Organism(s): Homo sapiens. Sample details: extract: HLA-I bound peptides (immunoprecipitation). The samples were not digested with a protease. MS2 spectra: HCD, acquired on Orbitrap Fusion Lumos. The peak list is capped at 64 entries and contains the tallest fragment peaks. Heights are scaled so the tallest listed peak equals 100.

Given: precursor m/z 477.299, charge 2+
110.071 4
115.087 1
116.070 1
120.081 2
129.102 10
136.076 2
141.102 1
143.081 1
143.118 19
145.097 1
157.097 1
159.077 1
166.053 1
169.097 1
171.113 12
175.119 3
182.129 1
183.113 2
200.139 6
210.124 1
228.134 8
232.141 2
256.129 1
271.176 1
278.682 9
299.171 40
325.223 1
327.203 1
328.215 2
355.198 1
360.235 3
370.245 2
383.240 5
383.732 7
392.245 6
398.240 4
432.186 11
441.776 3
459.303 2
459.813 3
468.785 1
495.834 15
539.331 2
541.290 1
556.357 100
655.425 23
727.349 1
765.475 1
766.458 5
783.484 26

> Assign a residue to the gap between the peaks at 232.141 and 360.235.
Peak-to-peak difference 128.094; matches lysine (K), residue mass 128.095.

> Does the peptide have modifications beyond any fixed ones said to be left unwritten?
Modifications to report: none.

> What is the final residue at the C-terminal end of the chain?
Arginine (R).

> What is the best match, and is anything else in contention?
AVQVPVKGR (99%)

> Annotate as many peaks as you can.
143.118 = a2+, 171.113 = b2+, 175.119 = y1+, 200.139 = int(VQ-CO), 228.134 = int(VQ), 232.141 = y2+, 271.176 = a3+, 278.682 = y5++, 299.171 = b3+, 325.223 = int(PVK), 327.203 = int(VQV), 328.215 = y6++, 360.235 = y3+, 370.245 = a4+, 383.732 = y7-NH3++, 392.245 = y7++, 398.240 = b4+, 441.776 = y8++, 459.303 = y4+, 468.785 = precursor-NH3++, 539.331 = y5-NH3+, 556.357 = y5+, 655.425 = y6+, 766.458 = y7-NH3+, 783.484 = y7+

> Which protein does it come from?
Protein PRRC2B (PRRC2B, Q5JSZ5), residues 1584 to 1592.

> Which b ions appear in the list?
b2, b3 and b4.